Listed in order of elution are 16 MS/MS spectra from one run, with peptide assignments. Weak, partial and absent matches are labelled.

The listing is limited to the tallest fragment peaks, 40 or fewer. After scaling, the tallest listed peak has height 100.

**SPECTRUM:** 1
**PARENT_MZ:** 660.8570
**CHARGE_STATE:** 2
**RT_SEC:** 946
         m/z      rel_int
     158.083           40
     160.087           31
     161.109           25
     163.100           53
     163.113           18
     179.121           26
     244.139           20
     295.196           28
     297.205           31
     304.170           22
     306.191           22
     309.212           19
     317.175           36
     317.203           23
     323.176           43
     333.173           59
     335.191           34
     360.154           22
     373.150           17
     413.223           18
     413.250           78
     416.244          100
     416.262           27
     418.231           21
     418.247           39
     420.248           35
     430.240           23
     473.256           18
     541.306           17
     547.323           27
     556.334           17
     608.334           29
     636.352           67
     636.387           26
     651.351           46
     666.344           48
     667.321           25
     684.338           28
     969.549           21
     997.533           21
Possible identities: none found

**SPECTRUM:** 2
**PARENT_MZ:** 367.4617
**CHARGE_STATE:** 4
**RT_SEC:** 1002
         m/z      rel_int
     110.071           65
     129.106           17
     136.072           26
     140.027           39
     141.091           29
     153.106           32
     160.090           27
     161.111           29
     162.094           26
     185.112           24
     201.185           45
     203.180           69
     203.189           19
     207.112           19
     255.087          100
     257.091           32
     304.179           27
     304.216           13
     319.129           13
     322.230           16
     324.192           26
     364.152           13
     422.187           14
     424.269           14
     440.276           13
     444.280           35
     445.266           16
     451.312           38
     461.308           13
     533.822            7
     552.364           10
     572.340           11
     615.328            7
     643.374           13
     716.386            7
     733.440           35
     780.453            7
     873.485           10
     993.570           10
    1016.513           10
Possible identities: unassigned

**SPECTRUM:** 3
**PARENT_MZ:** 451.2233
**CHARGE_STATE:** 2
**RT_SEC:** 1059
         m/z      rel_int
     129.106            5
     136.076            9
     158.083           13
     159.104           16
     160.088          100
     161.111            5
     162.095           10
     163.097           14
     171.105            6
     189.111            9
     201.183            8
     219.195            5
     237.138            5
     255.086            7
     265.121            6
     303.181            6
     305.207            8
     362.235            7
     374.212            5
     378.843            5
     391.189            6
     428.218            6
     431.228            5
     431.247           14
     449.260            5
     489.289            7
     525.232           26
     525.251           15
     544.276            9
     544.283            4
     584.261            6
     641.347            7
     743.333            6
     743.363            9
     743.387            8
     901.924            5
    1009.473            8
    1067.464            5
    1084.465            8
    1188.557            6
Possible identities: no reliable match

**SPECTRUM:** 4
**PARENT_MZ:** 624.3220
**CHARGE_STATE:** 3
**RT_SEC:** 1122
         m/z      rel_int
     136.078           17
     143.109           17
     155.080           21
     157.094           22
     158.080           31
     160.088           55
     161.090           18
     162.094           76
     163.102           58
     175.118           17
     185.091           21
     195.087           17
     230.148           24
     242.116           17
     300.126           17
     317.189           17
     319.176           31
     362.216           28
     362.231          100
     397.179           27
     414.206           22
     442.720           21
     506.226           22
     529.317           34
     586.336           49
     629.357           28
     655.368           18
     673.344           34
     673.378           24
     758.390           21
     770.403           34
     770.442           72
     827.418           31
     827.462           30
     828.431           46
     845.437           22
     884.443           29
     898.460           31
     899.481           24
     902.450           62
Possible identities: no peptide assigned

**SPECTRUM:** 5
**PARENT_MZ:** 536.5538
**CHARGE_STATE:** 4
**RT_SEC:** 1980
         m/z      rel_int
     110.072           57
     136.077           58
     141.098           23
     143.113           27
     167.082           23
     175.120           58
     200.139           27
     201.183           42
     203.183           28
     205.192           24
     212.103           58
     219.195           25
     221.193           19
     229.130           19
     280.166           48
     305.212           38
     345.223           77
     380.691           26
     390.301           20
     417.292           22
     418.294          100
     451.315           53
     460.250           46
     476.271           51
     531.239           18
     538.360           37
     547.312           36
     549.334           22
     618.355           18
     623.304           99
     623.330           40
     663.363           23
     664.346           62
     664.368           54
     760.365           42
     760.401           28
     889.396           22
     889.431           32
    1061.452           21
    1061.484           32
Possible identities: none found

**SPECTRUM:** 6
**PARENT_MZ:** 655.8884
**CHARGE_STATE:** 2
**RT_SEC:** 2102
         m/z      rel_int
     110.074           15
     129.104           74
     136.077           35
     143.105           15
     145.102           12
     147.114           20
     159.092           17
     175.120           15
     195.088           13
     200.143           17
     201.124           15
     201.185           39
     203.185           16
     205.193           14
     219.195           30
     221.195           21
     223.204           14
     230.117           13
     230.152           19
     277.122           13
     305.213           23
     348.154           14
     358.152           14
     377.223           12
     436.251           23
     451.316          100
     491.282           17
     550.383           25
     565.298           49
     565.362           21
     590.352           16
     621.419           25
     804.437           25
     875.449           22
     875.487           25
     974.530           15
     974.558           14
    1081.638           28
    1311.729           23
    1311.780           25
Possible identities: none found

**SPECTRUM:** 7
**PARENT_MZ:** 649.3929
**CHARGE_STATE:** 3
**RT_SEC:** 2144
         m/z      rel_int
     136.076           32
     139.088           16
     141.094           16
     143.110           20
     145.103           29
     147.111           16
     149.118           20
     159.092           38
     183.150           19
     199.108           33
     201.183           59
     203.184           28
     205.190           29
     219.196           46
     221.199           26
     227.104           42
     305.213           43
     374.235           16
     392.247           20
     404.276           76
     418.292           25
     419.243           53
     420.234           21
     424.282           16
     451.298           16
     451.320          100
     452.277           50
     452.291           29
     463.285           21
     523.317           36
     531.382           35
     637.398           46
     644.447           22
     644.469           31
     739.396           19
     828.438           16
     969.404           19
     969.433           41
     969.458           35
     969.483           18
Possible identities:
- (+304.21)-VPEESVLPLVQK(+304.21), probability 0.55
Annotation:
| m/z | ion |
|---|---|
| 305.213 | intact tag |
| 404.276 | b1+ |
| 451.320 | y1+ |
| 828.438 | b5-H2O+ |

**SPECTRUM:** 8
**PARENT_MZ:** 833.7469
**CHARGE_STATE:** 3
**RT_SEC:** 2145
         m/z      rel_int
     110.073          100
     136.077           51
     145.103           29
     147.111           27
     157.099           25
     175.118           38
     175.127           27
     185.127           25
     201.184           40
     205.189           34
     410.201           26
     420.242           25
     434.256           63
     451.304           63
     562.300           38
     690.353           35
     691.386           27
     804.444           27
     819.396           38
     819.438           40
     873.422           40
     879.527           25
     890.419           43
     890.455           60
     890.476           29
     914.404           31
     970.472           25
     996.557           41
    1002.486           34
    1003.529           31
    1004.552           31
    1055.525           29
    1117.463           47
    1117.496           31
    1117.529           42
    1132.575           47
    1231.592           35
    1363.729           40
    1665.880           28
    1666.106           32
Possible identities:
- (+304.21)-EQQEAIEHIDEVQNEIDR, probability 0.90
Modified residues: an iTRAQ 8-plex tag on the N-terminus
Matched intensity: 30%
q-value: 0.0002
Order not fixed by the main ion series: Q2-A5, H8-I9, E11-D17
Annotation:
| m/z | ion |
|---|---|
| 110.073 | imm(H) |
| 175.118 | y1+ |
| 434.256 | b1+ |
| 873.422 | b5-NH3+ |
| 890.455 | b5+ |
| 1002.486 | y8+ |
| 1003.529 | b6+ |
| 1117.496 | y9+ |
| 1132.575 | b7+ |

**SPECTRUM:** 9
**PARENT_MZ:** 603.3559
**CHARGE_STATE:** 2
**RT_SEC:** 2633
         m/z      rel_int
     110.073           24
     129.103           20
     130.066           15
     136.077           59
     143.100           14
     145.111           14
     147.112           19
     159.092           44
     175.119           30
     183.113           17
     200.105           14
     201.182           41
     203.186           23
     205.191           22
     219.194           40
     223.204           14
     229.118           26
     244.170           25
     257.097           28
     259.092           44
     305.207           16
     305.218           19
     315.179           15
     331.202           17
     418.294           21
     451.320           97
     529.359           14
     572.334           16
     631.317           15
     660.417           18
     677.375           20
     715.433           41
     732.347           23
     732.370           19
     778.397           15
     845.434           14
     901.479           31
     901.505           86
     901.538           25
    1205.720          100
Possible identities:
- (+304.21)-WWVLAAR, probability 0.30
Annotation:
| m/z | ion |
|---|---|
| 159.092 | imm(W) |
| 175.119 | y1+ |
| 677.375 | b2+ |
| 715.433 | y6+ |

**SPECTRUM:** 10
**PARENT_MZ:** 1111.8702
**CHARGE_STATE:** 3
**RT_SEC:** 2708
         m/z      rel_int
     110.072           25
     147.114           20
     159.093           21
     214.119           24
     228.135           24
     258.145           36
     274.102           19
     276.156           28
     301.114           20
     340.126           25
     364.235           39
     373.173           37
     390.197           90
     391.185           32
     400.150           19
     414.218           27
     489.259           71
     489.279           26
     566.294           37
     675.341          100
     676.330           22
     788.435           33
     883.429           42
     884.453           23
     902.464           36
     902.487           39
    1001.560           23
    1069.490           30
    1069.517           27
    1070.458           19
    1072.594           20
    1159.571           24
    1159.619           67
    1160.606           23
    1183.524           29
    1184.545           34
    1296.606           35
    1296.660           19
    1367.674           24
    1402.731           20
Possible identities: unidentified

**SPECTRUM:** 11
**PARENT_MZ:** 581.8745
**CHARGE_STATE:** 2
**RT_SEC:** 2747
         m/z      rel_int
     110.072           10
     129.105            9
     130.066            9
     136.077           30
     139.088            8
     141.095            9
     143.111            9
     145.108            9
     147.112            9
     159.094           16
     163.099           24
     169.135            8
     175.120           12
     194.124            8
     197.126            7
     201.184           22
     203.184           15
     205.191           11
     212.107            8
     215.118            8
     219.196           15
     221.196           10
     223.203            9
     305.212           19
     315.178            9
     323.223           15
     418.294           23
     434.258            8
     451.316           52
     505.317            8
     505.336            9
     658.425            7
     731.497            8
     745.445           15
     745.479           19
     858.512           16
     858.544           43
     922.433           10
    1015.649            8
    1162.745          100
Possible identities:
- (+304.21)-LSLLLSGR, probability 0.85
- (+304.21)-ISLTVLGR, probability 0.05
The fragments do not clearly separate these candidates.
Modified residues: an iTRAQ 8-plex tag on the N-terminus
Matched intensity: 30%
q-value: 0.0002
Order not fixed by the main ion series: L5-G7
Annotation (best match):
| m/z | ion |
|---|---|
| 175.120 | y1+ |
| 305.212 | intact tag |
| 418.294 | b1+ |
| 505.336 | b2+ |
| 658.425 | y6+ |
| 731.497 | b4+ |
| 745.445 | y7+ |
| 1162.745 | precursor+ |

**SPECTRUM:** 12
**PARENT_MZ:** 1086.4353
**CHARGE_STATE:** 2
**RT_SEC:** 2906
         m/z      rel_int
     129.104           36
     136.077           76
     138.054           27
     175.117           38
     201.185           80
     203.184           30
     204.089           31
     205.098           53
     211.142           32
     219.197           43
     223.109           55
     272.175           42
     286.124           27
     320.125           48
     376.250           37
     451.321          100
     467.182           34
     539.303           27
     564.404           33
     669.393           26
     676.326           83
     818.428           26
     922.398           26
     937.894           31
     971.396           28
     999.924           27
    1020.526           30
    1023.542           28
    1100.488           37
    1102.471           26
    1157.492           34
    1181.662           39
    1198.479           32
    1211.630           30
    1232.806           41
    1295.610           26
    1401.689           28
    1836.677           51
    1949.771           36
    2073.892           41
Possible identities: no confident match

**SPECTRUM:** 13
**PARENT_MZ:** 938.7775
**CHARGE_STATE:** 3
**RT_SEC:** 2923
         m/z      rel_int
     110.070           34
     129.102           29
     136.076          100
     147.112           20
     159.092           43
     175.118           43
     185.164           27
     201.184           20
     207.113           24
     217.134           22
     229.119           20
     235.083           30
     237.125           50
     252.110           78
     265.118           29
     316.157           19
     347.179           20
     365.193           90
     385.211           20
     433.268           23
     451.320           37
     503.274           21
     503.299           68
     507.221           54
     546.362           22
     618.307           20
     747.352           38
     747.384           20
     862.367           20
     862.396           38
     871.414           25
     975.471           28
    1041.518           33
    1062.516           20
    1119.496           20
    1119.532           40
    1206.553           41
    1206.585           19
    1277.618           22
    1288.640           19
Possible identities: unassigned

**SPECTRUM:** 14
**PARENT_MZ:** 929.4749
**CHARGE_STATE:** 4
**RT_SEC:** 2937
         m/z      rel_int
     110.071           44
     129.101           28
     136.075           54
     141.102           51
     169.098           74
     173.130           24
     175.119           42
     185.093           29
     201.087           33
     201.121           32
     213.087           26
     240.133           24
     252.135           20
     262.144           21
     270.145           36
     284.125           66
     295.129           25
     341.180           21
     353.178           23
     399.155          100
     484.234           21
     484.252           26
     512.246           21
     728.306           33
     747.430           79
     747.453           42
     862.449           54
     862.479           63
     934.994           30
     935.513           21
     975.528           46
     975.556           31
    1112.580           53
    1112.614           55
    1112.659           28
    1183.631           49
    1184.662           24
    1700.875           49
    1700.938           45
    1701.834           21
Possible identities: unknown

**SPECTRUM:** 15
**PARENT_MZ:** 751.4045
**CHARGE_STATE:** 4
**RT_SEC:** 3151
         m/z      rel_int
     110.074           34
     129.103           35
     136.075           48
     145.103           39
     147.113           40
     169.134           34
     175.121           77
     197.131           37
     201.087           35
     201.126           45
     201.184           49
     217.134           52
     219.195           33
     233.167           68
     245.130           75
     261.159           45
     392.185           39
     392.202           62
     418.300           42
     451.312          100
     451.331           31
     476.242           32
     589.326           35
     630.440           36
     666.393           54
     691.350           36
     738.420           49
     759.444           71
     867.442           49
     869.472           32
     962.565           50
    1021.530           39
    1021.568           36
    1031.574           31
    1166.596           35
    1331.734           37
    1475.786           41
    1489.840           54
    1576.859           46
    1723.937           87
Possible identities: unassigned

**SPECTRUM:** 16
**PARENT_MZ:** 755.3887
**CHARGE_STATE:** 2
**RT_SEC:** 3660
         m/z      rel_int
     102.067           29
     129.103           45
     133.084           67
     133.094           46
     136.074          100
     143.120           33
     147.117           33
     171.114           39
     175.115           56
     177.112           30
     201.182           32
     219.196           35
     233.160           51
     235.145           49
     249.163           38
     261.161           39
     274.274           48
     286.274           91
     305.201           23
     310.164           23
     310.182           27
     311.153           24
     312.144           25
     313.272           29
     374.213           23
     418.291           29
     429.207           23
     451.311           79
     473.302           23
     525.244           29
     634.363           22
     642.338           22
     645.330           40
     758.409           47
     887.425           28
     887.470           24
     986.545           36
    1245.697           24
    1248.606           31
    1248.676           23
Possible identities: unassigned

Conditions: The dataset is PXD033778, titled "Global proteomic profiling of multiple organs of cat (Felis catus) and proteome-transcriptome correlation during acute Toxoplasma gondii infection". The sample analysed here came from Felis catus. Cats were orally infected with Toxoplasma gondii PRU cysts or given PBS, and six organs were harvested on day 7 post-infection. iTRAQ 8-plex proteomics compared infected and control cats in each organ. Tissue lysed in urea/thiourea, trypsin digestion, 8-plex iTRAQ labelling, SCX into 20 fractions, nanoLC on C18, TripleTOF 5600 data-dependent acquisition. The sample: time: 7 days post-infection. Proteolysis: trypsin. Recorded on TripleTOF 5600.